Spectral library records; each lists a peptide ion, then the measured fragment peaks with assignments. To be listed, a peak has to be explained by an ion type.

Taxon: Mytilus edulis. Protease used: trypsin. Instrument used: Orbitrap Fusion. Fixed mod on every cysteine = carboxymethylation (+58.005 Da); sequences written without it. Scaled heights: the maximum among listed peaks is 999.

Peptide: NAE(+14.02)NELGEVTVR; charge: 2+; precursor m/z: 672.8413
> mz: 158.093, int: 279 <a_2>
> mz: 175.120, int: 117 <y_1>
> mz: 186.088, int: 172 <b_2>
> mz: 187.109, int: 26 <int AE(+14.02)-CO>
> mz: 215.104, int: 36 <int AE(+14.02)>
> mz: 226.084, int: 55 <int NE-H2O>
> mz: 240.099, int: 44 <int E(+14.02)N-H2O>
> mz: 244.094, int: 65 <int NE>
> mz: 258.110, int: 60 <int E(+14.02)N>
> mz: 274.189, int: 48 <y_2>
> mz: 311.137, int: 48 <b_3-H2O>
> mz: 312.121, int: 70 <b_3-NH3>
> mz: 329.148, int: 315 <b_3>
> mz: 357.180, int: 19 <int NEL>
> mz: 369.143, int: 59 <int E(+14.02)NE-H2O>
> mz: 375.238, int: 167 <y_3>
> mz: 387.153, int: 47 <int E(+14.02)NE>
> mz: 426.165, int: 37 <b_4-NH3>
> mz: 443.192, int: 28 <b_4>
> mz: 474.307, int: 194 <y_4>
> mz: 555.209, int: 66 <b_5-NH3>
> mz: 571.299, int: 38 <y_10-H2O²⁺>
> mz: 572.236, int: 99 <b_5>
> mz: 603.351, int: 112 <y_5>
> mz: 642.358, int: 30 <y_6-H2O>
> mz: 660.372, int: 999 <y_6>
> mz: 668.291, int: 26 <b_6-NH3>
> mz: 773.457, int: 660 <y_7>
> mz: 884.491, int: 67 <y_8-H2O>
> mz: 902.499, int: 348 <y_8>
> mz: 998.530, int: 33 <y_9-H2O>
> mz: 999.517, int: 99 <y_9-NH3>
> mz: 1016.542, int: 768 <y_9>
> mz: 1141.586, int: 19 <y_10-H2O>
> mz: 1142.578, int: 59 <y_10-NH3>
> mz: 1159.600, int: 283 <y_10>
> mz: 1170.563, int: 23 <b_11>
Confidence: 90%

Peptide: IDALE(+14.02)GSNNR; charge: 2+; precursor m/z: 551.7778
> mz: 175.119, int: 287 <y_1>
> mz: 201.124, int: 220 <a_2>
> mz: 229.119, int: 999 <b_2>
> mz: 282.148, int: 105 <b_3-H2O>
> mz: 300.156, int: 983 <b_3>
> mz: 386.184, int: 75 <y_3-NH3>
> mz: 543.269, int: 224 <precursor-NH3²⁺>
> mz: 547.261, int: 560 <y_5>
> mz: 673.294, int: 142 <y_6-NH3>
> mz: 690.323, int: 794 <y_6>
> mz: 786.388, int: 84 <y_7-NH3>
> mz: 803.400, int: 293 <y_7>
> mz: 874.438, int: 249 <y_8>
> mz: 989.463, int: 301 <y_9>
Confidence: 90%